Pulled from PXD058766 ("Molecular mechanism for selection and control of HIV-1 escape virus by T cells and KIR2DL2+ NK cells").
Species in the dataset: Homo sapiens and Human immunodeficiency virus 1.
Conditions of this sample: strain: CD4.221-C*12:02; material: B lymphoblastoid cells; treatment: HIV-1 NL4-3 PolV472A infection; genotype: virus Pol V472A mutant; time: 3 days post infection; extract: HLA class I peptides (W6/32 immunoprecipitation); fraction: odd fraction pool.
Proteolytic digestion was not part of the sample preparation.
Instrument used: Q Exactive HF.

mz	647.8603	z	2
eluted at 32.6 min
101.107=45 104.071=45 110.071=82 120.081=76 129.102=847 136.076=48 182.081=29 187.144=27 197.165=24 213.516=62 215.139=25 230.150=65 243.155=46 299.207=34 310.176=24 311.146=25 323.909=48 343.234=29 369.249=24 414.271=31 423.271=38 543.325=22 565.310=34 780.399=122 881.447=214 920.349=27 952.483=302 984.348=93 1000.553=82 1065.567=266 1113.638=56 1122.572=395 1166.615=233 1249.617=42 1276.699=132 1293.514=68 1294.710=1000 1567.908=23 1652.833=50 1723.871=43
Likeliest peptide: KTIATSQNRIY [firm]
PTMs: none; Elemental formula: C56H95N17O18; Theoretical neutral mass: 1293.7041 Da; Precursor mass error: +1.5 ppm; Bonds covered: 8 of 10; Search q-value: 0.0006; Observed mass: 1293.706 Da; Stretches of unproven order: S6-Q7, N8-R9
Peak labels: 182.081 -> y(1), 565.310 -> y(4), 780.399 -> y(6), 881.447 -> y(7), 952.483 -> y(8), 1065.567 -> y(9), 1166.615 -> y(10), 230.150 -> b(2), 343.234 -> b(3), 414.271 -> b(4), 1000.553 -> b(9), 1113.638 -> b(10), 101.107 -> a(1), 1294.710 -> precursor, 136.076 -> immonium Y